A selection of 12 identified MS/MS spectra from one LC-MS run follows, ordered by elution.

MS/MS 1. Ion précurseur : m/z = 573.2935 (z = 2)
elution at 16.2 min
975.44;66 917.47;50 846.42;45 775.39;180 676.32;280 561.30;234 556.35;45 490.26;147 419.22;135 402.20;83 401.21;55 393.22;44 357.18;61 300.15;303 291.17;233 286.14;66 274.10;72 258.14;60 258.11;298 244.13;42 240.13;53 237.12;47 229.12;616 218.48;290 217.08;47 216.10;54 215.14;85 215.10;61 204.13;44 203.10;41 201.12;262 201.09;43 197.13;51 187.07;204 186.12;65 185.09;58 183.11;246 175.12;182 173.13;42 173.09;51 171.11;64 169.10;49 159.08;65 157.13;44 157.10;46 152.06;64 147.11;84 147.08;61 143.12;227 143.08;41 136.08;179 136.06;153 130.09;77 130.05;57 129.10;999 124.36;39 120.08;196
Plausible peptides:
  LDAAVDAAQSGK | 0.99
Molecular formula: C47H80N14O19; Monoisotopic mass: 1144.5724 Da; Error: +0.0 ppm; Cleavages seen: 10 of 11; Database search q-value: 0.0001
Peak identities:
147.11 y1
204.13 y2
291.17 y3
419.22 y4
490.26 y5
561.30 y6
676.32 y7
775.39 y8
846.42 y9
917.47 y10
229.12 b2
300.15 b3
129.10 y1-H2O
130.09 y1-NH3
186.12 y2-H2O
401.21 y4-H2O
402.20 y4-NH3
201.12 a2
258.11 int. DAA
286.14 int. AVD
357.18 int. DAAV

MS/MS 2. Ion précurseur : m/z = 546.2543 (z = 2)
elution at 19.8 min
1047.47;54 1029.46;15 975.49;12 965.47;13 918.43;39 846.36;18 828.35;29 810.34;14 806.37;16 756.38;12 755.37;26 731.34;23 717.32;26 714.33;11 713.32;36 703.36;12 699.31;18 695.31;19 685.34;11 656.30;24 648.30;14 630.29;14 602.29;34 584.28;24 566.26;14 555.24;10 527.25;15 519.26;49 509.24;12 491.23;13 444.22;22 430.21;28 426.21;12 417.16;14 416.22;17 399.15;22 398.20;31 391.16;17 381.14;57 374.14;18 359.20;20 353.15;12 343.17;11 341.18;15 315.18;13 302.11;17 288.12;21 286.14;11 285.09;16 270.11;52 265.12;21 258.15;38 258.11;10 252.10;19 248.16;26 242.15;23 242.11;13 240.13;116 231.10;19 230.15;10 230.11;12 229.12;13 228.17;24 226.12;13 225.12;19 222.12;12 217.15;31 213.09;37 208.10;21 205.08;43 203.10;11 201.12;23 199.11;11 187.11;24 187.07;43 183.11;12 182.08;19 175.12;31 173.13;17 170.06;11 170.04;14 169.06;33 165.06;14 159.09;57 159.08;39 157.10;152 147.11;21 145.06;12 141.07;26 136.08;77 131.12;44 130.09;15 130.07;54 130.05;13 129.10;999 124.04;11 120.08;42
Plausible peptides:
  GVEGTEKWDA | 0.99
Molecular formula: C47H70N12O18; Monoisotopic mass: 1090.4931 Da; Error: +0.9 ppm; Cleavages seen: 7 of 9; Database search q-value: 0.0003
Peak identities:
205.08 y2
391.16 y3
519.26 y4
648.30 y5
806.37 y7
157.10 b2
286.14 b3
343.17 b4
444.22 b8++
187.07 y2-H2O
630.29 y5-H2O
731.34 y6-H2O
509.24 y9-NH3++
555.24 b6-H2O
129.10 a2
258.15 a3
141.07 int. GT-H2O
159.08 int. GT
201.12 int. VE-CO
203.10 int. TE-CO
213.09 int. TE-H2O
229.12 int. VE
231.10 int. TE
270.11 int. EGT-H2O
288.12 int. EGT
416.22 int. GTEK
417.16 int. EGTE
430.21 int. KWD
159.09 immonium W

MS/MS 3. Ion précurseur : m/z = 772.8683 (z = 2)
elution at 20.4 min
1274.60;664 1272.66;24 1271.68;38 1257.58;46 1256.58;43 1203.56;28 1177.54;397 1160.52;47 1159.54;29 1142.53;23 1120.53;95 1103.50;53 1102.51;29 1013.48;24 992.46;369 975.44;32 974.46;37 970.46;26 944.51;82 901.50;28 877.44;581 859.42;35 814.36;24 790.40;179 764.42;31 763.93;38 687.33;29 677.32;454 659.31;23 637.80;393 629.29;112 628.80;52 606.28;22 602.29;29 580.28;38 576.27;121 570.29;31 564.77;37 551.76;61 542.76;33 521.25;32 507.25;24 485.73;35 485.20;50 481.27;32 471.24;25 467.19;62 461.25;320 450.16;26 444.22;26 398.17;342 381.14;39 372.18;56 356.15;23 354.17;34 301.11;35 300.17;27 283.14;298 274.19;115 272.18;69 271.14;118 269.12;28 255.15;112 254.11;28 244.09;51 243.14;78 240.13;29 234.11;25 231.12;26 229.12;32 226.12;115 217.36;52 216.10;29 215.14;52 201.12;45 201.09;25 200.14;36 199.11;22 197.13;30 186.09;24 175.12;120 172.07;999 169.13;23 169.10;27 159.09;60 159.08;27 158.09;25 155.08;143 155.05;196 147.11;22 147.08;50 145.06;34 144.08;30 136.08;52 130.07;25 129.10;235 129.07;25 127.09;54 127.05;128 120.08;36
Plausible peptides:
  GNVPGQDSLTDRASGA | 0.99
Molecular formula: C61H101N21O26; Monoisotopic mass: 1543.7227 Da; Error: -0.4 ppm; Cleavages seen: 12 of 15; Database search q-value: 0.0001
Peak identities:
147.08 y2
234.11 y3
461.25 y5
576.27 y6
677.32 y7
790.40 y8
877.44 y9
992.46 y10
1120.53 y11
1177.54 y12
1274.60 y13
637.80 y13++
687.33 y14++
172.07 b2
271.14 b3
129.07 y2-H2O
216.10 y3-H2O
444.22 y5-NH3
659.31 y7-H2O
859.42 y9-H2O
974.46 y10-H2O
975.44 y10-NH3
1102.51 y11-H2O
1103.50 y11-NH3
551.76 y11-H2O++
1159.54 y12-H2O
1160.52 y12-NH3
580.28 y12-H2O++
1256.58 y13-H2O
1257.58 y13-NH3
628.80 y13-H2O++
629.29 y13-NH3++
155.05 b2-NH3
254.11 b3-NH3
144.08 a2
243.14 a3
127.05 int. SG-H2O
127.09 int. PG-CO
145.06 int. SG
155.08 int. PG
158.09 int. GQ-CO
159.08 int. AS
169.13 int. VP-CO
186.09 int. GQ
197.13 int. VP
201.12 int. SL
215.14 int. LT
244.09 int. QD
283.14 int. PGQ
301.11 int. GQD
398.17 int. PGQD
485.20 int. PGQDS

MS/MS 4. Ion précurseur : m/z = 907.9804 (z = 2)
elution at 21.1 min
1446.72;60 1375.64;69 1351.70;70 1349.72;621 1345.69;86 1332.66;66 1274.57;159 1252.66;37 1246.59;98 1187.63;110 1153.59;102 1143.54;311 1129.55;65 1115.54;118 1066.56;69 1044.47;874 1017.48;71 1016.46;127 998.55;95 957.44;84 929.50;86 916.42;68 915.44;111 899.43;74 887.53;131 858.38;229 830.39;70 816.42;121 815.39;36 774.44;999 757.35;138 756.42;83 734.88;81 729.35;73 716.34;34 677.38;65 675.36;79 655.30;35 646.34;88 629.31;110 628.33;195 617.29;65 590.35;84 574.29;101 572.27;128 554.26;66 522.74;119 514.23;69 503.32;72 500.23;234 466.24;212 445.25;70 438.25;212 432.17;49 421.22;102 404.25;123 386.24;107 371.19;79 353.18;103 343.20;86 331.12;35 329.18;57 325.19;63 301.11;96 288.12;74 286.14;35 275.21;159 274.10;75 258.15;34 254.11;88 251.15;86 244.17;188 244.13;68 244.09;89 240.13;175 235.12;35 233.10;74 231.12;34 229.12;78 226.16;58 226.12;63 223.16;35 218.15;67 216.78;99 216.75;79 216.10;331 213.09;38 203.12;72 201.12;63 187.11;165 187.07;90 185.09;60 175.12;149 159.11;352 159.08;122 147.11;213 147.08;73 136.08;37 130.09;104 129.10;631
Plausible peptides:
  TNIHPVSHIIEENGVR | 0.99
Molecular formula: C78H127N25O25; Monoisotopic mass: 1813.9435 Da; Error: +1.5 ppm; Cleavages seen: 11 of 15; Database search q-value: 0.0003
Peak identities:
175.12 y1
445.25 y4
574.29 y5
816.42 y7
929.50 y8
1066.56 y9
1153.59 y10
1252.66 y11
1349.72 y12
675.36 y12++
216.10 b2
329.18 b3
466.24 b4
734.88 y13-H2O++
438.25 a4

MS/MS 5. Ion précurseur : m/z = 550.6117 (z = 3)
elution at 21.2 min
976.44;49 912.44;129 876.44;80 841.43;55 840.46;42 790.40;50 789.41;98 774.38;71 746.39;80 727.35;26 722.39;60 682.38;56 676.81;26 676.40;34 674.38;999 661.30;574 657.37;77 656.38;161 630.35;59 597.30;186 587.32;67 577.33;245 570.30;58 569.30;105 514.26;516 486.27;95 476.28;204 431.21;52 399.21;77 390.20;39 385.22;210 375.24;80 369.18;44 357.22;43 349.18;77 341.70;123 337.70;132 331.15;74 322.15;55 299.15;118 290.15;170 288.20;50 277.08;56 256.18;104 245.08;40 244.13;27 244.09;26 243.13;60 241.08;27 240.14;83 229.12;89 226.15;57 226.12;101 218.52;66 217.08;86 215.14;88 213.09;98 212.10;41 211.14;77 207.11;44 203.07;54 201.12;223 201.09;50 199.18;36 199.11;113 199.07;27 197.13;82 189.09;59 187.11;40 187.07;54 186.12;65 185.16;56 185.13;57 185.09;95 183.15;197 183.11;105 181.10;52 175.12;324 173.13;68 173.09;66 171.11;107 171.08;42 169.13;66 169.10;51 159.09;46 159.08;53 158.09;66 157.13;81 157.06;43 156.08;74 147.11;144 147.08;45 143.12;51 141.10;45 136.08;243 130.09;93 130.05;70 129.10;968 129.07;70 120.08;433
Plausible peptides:
  RVEEM[+15.9949]ISDPTTSIR | 0.99
Molecular formula: C67H116N20O26S; Monoisotopic mass: 1648.8090 Da; Error: +2.6 ppm; Cleavages seen: 12 of 13; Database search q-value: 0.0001
Peak identities:
175.12 y1
288.20 y2
375.24 y3
476.28 y4
577.33 y5
674.38 y6
337.70 y6++
789.41 y7
876.44 y8
256.18 b2
385.22 b3
514.26 b4
661.30 b5
331.15 b5++
774.38 b6
431.21 b7++
976.44 b8
158.09 y1-NH3
656.38 y6-H2O
657.37 y6-NH3
486.27 y9-H2O++
120.08 b2-NH3++
597.30 b5-CH4SO
322.15 b5-H2O++
912.44 b8-CH4SO
357.22 a3
746.39 a6
171.08 int. TS-H2O
171.11 int. PT-CO
173.13 int. IS-CO
181.10 int. PT-H2O
183.11 int. IS-H2O
185.09 int. DP-CO
189.09 int. TS
199.11 int. PT
201.12 int. IS
203.07 int. SD
213.09 int. DP
229.12 int. VE
277.08 int. EM[+15.9949]

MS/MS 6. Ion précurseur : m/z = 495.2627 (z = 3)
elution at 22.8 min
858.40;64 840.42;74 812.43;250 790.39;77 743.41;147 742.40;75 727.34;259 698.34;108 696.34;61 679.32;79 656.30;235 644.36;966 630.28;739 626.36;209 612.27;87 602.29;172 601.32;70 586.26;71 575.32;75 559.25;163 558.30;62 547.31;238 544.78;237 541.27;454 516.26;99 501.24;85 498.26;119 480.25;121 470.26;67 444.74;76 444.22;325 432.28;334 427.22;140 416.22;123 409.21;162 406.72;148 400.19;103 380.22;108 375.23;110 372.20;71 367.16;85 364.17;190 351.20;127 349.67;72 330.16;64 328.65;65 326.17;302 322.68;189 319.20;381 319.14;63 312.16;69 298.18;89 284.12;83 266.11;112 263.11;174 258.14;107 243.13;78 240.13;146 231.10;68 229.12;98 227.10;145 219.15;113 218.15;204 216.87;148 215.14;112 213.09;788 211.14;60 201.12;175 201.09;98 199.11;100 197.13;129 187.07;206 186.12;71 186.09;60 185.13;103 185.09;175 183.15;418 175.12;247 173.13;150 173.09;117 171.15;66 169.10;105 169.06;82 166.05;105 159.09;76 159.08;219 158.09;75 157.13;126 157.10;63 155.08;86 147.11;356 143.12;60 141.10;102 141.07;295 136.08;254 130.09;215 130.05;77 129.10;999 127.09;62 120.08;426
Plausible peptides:
  ADGRTEPIPDITAK | 0.99
Molecular formula: C63H106N18O23; Monoisotopic mass: 1482.7678 Da; Error: -1.0 ppm; Cleavages seen: 11 of 13; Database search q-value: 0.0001
Peak identities:
147.11 y1
218.15 y2
319.20 y3
432.28 y4
547.31 y5
644.36 y6
322.68 y6++
187.07 b2
400.19 b4
501.24 b5
630.28 b6
727.34 b7
364.17 b7++
840.42 b8
129.10 y1-H2O
130.09 y1-NH3
201.12 y2-NH3
169.06 b2-H2O
612.27 b6-H2O
159.08 a2
602.29 a6
812.43 a8
312.16 int. DIT-H2O
326.17 int. IPD
330.16 int. DIT
427.22 int. PDIT
444.22 int. GRTE
498.26 int. PDITA

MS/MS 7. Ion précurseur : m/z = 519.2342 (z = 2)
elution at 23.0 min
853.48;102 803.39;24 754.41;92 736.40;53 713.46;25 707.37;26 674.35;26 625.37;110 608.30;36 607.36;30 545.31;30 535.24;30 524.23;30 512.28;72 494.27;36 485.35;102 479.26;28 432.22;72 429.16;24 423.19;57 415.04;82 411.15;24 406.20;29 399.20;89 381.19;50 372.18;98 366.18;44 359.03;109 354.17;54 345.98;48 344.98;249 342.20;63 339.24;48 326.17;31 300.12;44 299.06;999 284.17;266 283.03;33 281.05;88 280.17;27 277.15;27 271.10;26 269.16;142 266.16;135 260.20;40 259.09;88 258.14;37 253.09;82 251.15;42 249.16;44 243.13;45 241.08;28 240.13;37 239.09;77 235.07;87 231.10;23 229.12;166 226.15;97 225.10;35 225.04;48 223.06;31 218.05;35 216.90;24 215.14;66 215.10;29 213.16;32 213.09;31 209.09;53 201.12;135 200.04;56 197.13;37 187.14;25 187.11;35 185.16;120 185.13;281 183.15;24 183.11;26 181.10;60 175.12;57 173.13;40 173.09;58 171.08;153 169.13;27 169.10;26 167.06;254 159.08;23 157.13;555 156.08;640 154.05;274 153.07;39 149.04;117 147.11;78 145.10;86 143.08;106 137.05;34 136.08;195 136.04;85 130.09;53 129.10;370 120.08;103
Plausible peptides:
  SM[+15.9949]EEIYLH | 0.90
Molecular formula: C45H68N10O16S; Monoisotopic mass: 1036.4535 Da; Error: +0.3 ppm; Cleavages seen: 6 of 7; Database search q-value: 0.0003
Peak identities:
156.08 y1
269.16 y2
432.22 y3
545.31 y4
674.35 y5
803.39 y6
235.07 b2
251.15 y2-H2O
171.08 b2-CH4SO
300.12 b3-CH4SO
429.16 b4-CH4SO
136.08 immonium Y

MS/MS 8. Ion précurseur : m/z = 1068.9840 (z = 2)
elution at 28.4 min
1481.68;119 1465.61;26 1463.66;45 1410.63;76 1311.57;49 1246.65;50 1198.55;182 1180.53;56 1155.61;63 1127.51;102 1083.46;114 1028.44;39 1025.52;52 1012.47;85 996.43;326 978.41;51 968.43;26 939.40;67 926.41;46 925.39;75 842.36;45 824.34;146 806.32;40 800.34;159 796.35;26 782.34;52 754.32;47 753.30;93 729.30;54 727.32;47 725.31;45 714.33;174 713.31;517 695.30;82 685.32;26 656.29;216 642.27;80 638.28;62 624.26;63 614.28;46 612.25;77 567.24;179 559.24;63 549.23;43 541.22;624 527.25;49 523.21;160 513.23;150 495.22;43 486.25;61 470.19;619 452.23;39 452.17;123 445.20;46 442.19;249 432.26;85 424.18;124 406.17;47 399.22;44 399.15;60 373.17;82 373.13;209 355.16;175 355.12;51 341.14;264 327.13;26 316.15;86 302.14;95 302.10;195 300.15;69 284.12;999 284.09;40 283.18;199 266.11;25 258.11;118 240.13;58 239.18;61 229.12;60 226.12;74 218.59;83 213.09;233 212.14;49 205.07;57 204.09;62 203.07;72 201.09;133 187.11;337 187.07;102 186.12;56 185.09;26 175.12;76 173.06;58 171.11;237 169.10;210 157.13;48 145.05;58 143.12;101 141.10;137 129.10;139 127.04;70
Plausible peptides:
  VAIDSPGKEDDAPDAPADGEAP | 0.99
Molecular formula: C89H137N23O38; Monoisotopic mass: 2135.9495 Da; Error: +1.9 ppm; Cleavages seen: 12 of 21; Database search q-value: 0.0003
Peak identities:
187.11 y2
316.15 y3
373.17 y4
559.24 y6
656.29 y7
727.32 y8
842.36 y9
939.40 y10
171.11 b2
399.22 b4
486.25 b5
1127.51 b11
1198.55 b12
1410.63 b14
1481.68 b15
169.10 y2-H2O
355.16 y4-H2O
470.19 y5-H2O
541.22 y6-H2O
638.28 y7-H2O
824.34 y9-H2O
1180.53 b12-H2O
1463.66 b15-H2O
143.12 a2
240.13 int. APA
258.11 int. GEA
283.18 int. PGK
284.12 int. DAP
300.15 int. AID
302.10 int. DDA
341.14 int. PADG
399.15 int. DDAP
527.25 int. PGKED
567.24 int. PDAPAD
642.27 int. PGKEDD

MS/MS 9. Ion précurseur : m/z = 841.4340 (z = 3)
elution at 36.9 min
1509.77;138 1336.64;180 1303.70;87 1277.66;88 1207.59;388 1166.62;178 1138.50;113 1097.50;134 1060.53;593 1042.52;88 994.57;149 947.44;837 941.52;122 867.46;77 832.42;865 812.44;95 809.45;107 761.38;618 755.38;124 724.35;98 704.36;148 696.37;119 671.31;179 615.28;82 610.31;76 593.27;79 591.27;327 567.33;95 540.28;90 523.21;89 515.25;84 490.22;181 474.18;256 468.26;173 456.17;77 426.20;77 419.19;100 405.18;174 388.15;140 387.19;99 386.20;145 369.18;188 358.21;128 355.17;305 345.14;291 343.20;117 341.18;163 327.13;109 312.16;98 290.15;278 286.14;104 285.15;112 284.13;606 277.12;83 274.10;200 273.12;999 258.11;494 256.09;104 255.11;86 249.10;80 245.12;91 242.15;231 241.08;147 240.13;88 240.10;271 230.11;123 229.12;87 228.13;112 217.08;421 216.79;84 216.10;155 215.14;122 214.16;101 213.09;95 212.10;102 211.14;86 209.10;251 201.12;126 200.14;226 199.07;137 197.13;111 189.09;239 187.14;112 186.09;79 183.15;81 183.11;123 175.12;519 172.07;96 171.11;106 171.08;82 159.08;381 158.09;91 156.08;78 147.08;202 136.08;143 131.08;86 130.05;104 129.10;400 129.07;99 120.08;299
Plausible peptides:
  TGNLGDTIQISQQGDGKIEVIAHQ | 0.99
Molecular formula: C106H176N32O39; Monoisotopic mass: 2521.2772 Da; Error: +1.2 ppm; Cleavages seen: 13 of 23; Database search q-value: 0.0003
Peak identities:
147.08 y1
284.13 y2
355.17 y3
468.26 y4
567.33 y5
696.37 y6
809.45 y7
994.57 y9
1166.62 y11
1509.77 y14
755.38 y14++
159.08 b2
273.12 b3
386.20 b4
129.07 y1-H2O
130.05 y1-NH3
1277.66 y12-NH3
867.46 y16-NH3++
1060.53 y20-NH3++
255.11 b3-H2O
256.09 b3-NH3
369.18 b4-NH3
426.20 b5-NH3
131.08 a2
245.12 a3
358.21 a4
274.10 int. GDT
285.15 int. GNL
286.14 int. LGD
343.20 int. TIQ
387.19 int. LGDT

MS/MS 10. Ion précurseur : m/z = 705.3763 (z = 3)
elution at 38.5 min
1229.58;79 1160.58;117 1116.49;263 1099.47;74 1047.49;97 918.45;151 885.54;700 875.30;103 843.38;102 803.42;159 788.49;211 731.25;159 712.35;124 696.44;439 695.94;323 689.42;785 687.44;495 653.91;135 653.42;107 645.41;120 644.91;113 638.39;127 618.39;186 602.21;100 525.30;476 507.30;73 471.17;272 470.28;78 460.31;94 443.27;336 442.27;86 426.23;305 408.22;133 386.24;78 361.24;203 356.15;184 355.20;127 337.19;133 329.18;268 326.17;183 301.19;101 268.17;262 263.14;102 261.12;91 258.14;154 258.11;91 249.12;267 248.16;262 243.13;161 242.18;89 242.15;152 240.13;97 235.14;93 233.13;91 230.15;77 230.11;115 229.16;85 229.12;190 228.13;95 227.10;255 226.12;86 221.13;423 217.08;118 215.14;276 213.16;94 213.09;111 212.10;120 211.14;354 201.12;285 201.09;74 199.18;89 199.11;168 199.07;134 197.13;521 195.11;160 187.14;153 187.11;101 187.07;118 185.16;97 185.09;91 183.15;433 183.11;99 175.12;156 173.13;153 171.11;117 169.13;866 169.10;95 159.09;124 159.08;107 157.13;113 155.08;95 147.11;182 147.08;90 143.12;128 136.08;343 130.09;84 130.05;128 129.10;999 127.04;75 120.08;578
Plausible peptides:
  KLPEEDMESGLPVASAVITK | 0.99
Molecular formula: C92H156N22O32S; Monoisotopic mass: 2113.0977 Da; Error: +4.4 ppm; Cleavages seen: 12 of 19; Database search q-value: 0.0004
Peak identities:
147.11 y1
248.16 y2
361.24 y3
460.31 y4
618.39 y6
689.42 y7
788.49 y8
885.54 y9
443.27 y9++
242.18 b2
712.35 b6
843.38 b7
1116.49 b10
1229.58 b11
129.10 y1-H2O
130.09 y1-NH3
230.15 y2-H2O
1099.47 b10-NH3

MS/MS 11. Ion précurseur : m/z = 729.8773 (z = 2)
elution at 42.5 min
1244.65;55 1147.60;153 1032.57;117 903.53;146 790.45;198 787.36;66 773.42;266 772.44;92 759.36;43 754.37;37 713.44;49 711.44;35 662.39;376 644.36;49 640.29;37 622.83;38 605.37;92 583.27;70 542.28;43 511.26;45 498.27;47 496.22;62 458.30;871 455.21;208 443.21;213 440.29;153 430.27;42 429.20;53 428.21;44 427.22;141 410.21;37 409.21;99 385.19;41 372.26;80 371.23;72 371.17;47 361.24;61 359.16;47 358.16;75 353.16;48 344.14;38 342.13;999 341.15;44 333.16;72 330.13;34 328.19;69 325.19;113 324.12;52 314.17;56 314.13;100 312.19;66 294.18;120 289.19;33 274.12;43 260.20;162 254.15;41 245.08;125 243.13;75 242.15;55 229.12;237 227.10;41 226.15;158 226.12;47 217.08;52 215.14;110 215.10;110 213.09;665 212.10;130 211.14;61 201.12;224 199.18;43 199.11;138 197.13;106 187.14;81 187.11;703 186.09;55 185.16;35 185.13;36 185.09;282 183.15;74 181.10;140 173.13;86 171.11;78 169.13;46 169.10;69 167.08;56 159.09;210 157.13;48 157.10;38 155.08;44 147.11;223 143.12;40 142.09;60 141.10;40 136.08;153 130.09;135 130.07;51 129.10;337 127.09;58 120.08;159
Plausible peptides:
  DVPDEIQGFPTIK | 0.99
Molecular formula: C66H103N15O22; Monoisotopic mass: 1457.7402 Da; Error: -0.1 ppm; Cleavages seen: 11 of 12; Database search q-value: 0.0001
Peak identities:
147.11 y1
260.20 y2
361.24 y3
458.30 y4
605.37 y5
662.39 y6
790.45 y7
903.53 y8
1032.57 y9
1147.60 y10
1244.65 y11
622.83 y11++
215.10 b2
129.10 y1-H2O
130.09 y1-NH3
440.29 y4-H2O
772.44 y7-H2O
773.42 y7-NH3
187.11 a2
294.18 int. PTI-H2O
312.19 int. PTI
324.12 int. PDE-H2O
333.16 int. QGF
342.13 int. PDE
358.16 int. DEI
428.21 int. EIQG
455.21 int. PDEI
583.27 int. PDEIQ
640.29 int. PDEIQG
120.08 immonium F

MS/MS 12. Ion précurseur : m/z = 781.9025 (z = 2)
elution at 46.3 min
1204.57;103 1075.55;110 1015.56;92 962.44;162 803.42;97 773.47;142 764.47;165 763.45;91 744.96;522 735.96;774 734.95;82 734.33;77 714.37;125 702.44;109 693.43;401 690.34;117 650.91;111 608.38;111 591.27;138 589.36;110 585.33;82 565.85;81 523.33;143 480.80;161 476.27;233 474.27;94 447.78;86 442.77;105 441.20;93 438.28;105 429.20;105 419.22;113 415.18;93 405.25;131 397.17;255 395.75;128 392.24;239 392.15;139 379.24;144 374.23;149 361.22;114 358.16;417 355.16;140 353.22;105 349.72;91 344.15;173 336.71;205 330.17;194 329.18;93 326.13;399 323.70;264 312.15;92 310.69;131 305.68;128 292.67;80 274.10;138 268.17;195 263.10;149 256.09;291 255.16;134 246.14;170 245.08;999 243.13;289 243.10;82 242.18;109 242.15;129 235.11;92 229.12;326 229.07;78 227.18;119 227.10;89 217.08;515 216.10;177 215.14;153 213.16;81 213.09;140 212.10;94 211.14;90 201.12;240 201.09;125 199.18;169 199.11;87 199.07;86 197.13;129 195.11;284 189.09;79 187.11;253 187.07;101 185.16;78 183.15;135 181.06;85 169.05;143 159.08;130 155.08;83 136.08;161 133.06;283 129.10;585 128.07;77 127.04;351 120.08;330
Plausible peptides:
  FDEVKDVELELLN | 0.85
Molecular formula: C70H111N15O25; Monoisotopic mass: 1561.7876 Da; Error: +1.8 ppm; Cleavages seen: 8 of 12; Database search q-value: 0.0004
Peak identities:
133.06 y1
246.14 y2
263.10 b2
392.15 b3
734.33 b6
962.44 b8
1075.55 b9
1204.57 b10
229.12 y2-NH3
235.11 a2
120.08 immonium F

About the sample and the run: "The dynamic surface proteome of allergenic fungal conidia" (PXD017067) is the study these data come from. Sample conditions: organism: Alternaria alternata; material: resting conidia. Peptides were produced with trypsin as the protease. Mass spectrometer used: Q Exactive.